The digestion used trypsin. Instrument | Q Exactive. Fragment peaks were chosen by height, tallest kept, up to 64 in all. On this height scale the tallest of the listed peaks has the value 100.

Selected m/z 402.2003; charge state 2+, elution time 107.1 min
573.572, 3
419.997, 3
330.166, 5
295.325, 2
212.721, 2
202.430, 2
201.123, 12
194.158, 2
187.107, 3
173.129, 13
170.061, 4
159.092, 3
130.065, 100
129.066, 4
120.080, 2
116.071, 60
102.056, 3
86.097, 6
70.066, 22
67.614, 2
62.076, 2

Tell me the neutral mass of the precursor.
It comes to 802.386 Da, via (m/z − 1.00728) × 2.

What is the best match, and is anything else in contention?
SLEWTAP - firm, 99%

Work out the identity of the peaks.
116.071 y1
187.107 y2
201.123 b2
330.166 b3
173.129 a2
70.066 imm(P)
86.097 imm(L/I)
102.056 imm(E)
159.092 imm(W)

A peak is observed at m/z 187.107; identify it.
m/z 187.107, ion y2, the last 2 residues (AP), charge 1+.

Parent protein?
LysM domain-containing protein (C4B63_188g53, A0A2V2UPC4, Trypanosoma cruzi), residues 812 to 818 (other genes whose proteins hold it: 3).

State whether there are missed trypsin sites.
Zero missed sites.